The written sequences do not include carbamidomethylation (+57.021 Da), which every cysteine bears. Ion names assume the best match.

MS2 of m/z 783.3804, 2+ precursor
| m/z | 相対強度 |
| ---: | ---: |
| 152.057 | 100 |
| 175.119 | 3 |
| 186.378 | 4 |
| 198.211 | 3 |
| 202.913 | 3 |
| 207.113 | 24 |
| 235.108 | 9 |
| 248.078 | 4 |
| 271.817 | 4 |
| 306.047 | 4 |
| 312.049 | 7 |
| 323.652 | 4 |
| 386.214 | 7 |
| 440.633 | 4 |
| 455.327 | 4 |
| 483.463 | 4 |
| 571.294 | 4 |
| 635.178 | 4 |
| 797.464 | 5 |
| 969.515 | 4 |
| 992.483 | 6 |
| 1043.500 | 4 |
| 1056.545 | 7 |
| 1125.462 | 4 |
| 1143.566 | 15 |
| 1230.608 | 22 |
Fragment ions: y1 175.119 | a2 207.113 | b2 235.108 | y3 386.214 | y5 571.294 | y7 797.464 | y9 969.515 | y10 1056.545 | y11 1143.566 | y12 1230.608
Proposed sequence: SFTSSSGDLLNAPNR
Match confidence: 99%
Mods: none
Molecular formula: C65H104N20O25
Mass error: -1.2 ppm
Intensity explained: 38%
Bonds covered: 9 of 14

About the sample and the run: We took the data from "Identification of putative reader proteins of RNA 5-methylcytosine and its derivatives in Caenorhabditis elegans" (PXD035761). Organism of origin: Caenorhabditis elegans. Sample conditions: material: whole worm lysate, RNA bait pulldown; time: gravid adult; medium: NGM plates with E. coli HB101. The peptides come from proteins digested with trypsin. Analysis was carried out on Q Exactive. Where isotope peaks gave a fragment's charge, it was converted to its singly charged m/z.